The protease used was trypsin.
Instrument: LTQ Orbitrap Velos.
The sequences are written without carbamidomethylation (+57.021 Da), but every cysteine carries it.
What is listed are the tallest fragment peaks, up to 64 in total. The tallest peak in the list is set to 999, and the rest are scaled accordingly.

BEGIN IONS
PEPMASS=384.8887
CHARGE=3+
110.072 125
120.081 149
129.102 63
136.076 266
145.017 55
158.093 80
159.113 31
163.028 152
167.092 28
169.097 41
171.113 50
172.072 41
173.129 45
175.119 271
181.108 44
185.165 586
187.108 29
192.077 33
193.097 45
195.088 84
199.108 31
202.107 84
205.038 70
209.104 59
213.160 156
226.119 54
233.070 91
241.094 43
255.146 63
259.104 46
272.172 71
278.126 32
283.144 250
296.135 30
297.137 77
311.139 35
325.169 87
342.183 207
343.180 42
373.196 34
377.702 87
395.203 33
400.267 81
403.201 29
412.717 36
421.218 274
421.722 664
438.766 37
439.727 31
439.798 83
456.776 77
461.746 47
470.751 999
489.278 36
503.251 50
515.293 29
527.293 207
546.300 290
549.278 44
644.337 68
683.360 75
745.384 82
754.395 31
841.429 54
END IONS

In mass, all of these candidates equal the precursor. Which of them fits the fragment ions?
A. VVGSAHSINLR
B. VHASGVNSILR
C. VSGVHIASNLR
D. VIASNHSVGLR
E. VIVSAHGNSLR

Candidate E. The b and y ion matches total 2 for A, 3 for B, 4 for C, 4 for D and 12 for E.

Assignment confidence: secure, 99%
Ion assignments: 175.12 [y_1+], 489.28 [y_4+], 546.30 [y_5+], 683.36 [y_6+], 342.18 [y_6++], 754.40 [y_7+], 377.70 [y_7++], 841.43 [y_8+], 421.22 [y_8++], 470.75 [y_9++], 527.29 [y_10++], 213.16 [b_2+], 158.09 [y_1-NH3+], 461.75 [y_9-H2O++], 185.17 [a_2+], 159.11 [int(VS-CO)], 167.09 [int(HG-CO)], 169.10 [int(VS-H2O)], 172.07 [int(GN)], 181.11 [int(AH-CO)], 187.11 [int(VS)], 195.09 [int(HG)], 209.10 [int(AH)], 241.09 [int(GNS-H2O)], 259.10 [int(GNS)], 278.13 [int(SAH-H2O)], 296.14 [int(SAH)], 395.20 [int(VSAH)], 110.07 [imm H]